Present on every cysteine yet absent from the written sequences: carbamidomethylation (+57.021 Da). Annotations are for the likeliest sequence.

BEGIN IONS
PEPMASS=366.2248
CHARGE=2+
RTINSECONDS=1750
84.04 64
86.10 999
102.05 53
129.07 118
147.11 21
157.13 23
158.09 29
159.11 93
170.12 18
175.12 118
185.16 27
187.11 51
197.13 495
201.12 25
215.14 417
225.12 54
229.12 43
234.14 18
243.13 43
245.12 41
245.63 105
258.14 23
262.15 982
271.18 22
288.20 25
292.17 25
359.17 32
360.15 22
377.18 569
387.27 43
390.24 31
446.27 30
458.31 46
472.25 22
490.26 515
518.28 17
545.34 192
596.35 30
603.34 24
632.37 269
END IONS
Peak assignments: L/I immonium 86.10; y1-17 158.09; a2 159.11; y1 175.12; b2 187.11; internal SAV 258.14; y2-17 271.18; y2 288.20; y3 387.27; y4 458.31; y5 545.34; y6 632.37
First choice: VSSAVLR (likely, 70%); VSSAVIR (long shot, 30%)
These differ only by I and L, which have the same mass.
Observed mass: 730.435 Da

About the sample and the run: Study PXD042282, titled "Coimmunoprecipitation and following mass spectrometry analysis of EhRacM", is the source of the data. Species: Entamoeba histolytica HM-1:IMSS. The sample: strain: HM-1:IMSS; material: trophozoites; genotype: HA-EhRacM overexpression; treatment: DSP crosslinking; medium: BIS medium; extract: anti-HA co-immunoprecipitation eluate. enzyme=trypsin. Instrument of acquisition: Orbitrap Fusion Lumos.